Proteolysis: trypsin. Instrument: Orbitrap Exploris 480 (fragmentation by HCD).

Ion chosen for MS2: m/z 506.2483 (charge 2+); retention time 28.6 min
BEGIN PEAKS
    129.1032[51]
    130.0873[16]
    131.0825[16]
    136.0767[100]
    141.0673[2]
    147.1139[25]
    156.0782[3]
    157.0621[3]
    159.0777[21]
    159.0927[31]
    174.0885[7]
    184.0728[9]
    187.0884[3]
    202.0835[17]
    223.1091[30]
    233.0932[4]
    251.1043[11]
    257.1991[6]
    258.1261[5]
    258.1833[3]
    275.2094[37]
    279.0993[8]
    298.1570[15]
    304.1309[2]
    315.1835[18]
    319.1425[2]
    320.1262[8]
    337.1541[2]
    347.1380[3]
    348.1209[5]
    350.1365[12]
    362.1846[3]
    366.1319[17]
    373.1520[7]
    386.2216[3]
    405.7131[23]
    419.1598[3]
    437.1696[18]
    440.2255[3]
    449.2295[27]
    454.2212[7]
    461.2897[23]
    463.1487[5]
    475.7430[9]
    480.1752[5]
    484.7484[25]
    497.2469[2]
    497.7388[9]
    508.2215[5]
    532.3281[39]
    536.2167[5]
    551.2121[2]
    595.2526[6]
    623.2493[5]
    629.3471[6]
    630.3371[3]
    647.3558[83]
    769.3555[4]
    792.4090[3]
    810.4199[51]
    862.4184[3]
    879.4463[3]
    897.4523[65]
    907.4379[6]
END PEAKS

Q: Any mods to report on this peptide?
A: Yes, specifically carbamylation on the N-terminus.

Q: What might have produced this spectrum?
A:
1) [Carbamyl]-ASYDAWKK [85%]
2) other [15%]

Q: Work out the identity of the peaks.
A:
- 136.0767: Imm-Y
- 647.3558: y5
- 897.4523: y7
- 810.4199: y6
- 129.1032: y1-H2O
- 532.3281: y4
- 275.2094: y2
- 159.0927: Imm-W
- 223.1091: int SY-CO
- 449.2295: y7++
- 147.1139: y1
- 461.2897: y3
- 405.7131: y6++
- 315.1835: int WK
- 437.1696: int SYDA
- 366.1319: int SYD
- 202.0835: b2
- 130.0873: y1-NH3
- 350.1365: int YDA
- 251.1043: int SY
- 184.0728: b2-H2O
- 497.7388: prec-NH3++
- 279.0993: int YD
- 174.0885: a2
- 373.1520: int DAW
- 629.3471: y5-H2O
- 257.1991: y2-H2O
- 348.1209: int SYD-H2O
- 536.2167: int YDAW
- 480.1752: b4
- 258.1261: int AW
- 233.0932: int SY-H2O
- 440.2255: y7-H2O++
- 347.1380: b3-H2O
- 879.4463: y7-H2O
- 792.4090: y6-H2O
- 386.2216: int AWK
- 258.1833: y2-NH3
- 337.1541: a3
- 497.2469: prec-H2O++
- 551.2121: b5